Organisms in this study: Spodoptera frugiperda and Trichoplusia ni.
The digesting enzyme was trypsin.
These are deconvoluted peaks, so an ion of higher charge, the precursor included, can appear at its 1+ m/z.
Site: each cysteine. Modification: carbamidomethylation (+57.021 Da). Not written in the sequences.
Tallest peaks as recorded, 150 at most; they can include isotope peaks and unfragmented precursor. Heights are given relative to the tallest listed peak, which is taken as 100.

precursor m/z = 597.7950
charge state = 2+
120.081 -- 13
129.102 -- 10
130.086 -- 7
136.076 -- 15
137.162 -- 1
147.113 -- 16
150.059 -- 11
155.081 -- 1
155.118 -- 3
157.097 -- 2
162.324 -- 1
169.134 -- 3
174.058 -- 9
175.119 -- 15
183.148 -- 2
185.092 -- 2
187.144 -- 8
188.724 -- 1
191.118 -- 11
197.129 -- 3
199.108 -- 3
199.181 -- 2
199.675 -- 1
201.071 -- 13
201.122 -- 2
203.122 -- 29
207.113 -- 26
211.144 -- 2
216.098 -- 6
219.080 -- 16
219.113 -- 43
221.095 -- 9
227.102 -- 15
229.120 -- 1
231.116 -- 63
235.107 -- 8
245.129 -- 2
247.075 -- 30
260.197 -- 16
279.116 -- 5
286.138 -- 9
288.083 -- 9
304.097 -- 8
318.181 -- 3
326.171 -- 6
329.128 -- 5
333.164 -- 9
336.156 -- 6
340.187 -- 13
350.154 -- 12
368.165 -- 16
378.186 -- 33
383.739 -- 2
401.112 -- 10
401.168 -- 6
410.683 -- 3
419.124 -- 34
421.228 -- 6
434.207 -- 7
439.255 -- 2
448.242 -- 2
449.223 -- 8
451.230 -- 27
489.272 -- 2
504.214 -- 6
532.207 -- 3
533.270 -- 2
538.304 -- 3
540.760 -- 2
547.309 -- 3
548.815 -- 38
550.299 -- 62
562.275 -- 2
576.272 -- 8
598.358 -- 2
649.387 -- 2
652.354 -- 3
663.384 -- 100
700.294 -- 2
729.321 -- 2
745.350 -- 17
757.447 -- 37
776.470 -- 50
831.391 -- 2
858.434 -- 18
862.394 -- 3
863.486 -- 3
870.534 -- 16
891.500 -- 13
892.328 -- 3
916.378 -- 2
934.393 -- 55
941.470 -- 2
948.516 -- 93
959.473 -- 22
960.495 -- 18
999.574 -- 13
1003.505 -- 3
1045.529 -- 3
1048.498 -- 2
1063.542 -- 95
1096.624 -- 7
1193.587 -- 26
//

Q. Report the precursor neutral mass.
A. 1193.575 Da, from (m/z − 1.00728) × 2.

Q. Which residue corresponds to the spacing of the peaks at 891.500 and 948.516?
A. The gap is 57.016, which matches glycine (G), residue mass 57.021.

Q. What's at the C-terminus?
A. Residue: arginine (R).

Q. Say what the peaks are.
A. 663.384 y5; 1063.542 y9; 948.516 y8; 550.299 y4; 776.470 y6; 419.124 b4; 247.075 b2; 451.230 y3; 219.080 a2; 175.119 y1; 891.500 y7; 120.081 imm(F); 401.112 b4-H2O; 288.083 int(DGD); 286.138 int(GDI); 304.097 b3; 434.207 y3-NH3; 401.168 int(DGDI); 504.214 a5; 1045.529 y9-H2O; 532.207 b5; 533.270 y4-NH3; 201.122 int(DI-CO); 489.272 int(IVFE); 229.120 int(DI)

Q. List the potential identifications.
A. MDGDIIVFER (confidence 0.99)

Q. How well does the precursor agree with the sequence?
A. Taking 597.7948 as the calculated m/z, the error equals +0.3 ppm.